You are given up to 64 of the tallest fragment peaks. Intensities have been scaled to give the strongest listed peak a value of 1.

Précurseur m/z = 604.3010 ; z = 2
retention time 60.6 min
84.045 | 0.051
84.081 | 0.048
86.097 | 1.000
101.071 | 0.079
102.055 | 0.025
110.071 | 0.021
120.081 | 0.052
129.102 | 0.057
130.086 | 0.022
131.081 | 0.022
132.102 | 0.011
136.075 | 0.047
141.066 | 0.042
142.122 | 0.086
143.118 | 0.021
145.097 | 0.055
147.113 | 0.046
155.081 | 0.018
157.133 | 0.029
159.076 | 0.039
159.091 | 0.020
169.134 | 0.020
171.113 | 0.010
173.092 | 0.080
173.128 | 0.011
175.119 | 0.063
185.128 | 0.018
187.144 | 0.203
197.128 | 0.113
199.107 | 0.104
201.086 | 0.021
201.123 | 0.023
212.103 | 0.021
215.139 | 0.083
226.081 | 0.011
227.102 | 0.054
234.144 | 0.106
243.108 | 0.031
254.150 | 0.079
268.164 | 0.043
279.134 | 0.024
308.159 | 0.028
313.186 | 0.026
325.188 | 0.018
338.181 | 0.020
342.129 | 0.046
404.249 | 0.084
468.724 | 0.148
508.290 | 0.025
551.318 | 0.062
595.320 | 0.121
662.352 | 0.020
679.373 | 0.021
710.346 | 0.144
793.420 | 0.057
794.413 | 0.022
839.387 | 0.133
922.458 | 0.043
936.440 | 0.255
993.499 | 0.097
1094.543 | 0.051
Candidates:
#1 GTLPEDSGIYR	0.99
Elemental formula: C52H82N14O19; Calculated monoisotopic mass: 1206.5881 Da; Error: -0.5 ppm; Protein: Titin isoform X1 (ttn.1, A0AC58GHJ4); Residues: 26193-26203; Organism: Danio rerio; Residues whose order the peaks leave open: G1-T2, G8-I9
Annotated peaks:
84.045 | 0.051 <E-H2O immonium>
84.081 | 0.048 <none>
86.097 | 1.000 <L/I immonium>
101.071 | 0.079 <none>
102.055 | 0.025 <E immonium>
110.071 | 0.021 <none>
120.081 | 0.052 <none>
129.102 | 0.057 <none>
130.086 | 0.022 <none>
131.081 | 0.022 <a2+>
132.102 | 0.011 <none>
136.075 | 0.047 <Y immonium>
141.066 | 0.042 <b2-H2O+>
142.122 | 0.086 <none>
143.118 | 0.021 <GI-CO internal>
145.097 | 0.055 <none>
147.113 | 0.046 <none>
155.081 | 0.018 <none>
157.133 | 0.029 <none>
159.076 | 0.039 <b2+>
159.091 | 0.020 <none>
169.134 | 0.020 <none>
171.113 | 0.010 <GI internal>
173.092 | 0.080 <none>
173.128 | 0.011 <none>
175.119 | 0.063 <y1+>
185.128 | 0.018 <none>
187.144 | 0.203 <none>
197.128 | 0.113 <none>
199.107 | 0.104 <PE-CO internal>
201.086 | 0.021 <none>
201.123 | 0.023 <none>
212.103 | 0.021 <none>
215.139 | 0.083 <none>
226.081 | 0.011 <none>
227.102 | 0.054 <PE internal>
234.144 | 0.106 <none>
243.108 | 0.031 <none>
254.150 | 0.079 <b3-H2O+>
268.164 | 0.043 <none>
279.134 | 0.024 <none>
308.159 | 0.028 <none>
313.186 | 0.026 <none>
325.188 | 0.018 <none>
338.181 | 0.020 <y2+>
342.129 | 0.046 <PED internal>
404.249 | 0.084 <none>
468.724 | 0.148 <y8++>
508.290 | 0.025 <y4+>
551.318 | 0.062 <none>
595.320 | 0.121 <y5+>
662.352 | 0.020 <none>
679.373 | 0.021 <none>
710.346 | 0.144 <y6+>
793.420 | 0.057 <none>
794.413 | 0.022 <none>
839.387 | 0.133 <y7+>
922.458 | 0.043 <none>
936.440 | 0.255 <y8+>
993.499 | 0.097 <none>
1094.543 | 0.051 <none>
Probable co-eluting peptide: ITAENQFGISK/2 at m/z 604.32, with 147.113 -> y1+, 215.139 -> b2+, 234.144 -> y2+, 404.249 -> y4+, 551.318 -> y5+, 679.373 -> y6+, 793.420 -> y7+, 922.458 -> y8+, 993.499 -> y9+, 1094.543 -> y10+

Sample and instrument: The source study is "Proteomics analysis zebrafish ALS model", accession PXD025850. The sample is from Danio rerio. Sample details: material: whole larvae; time: 6 days post fertilization. Digestion enzyme: trypsin. The data come from Q Exactive.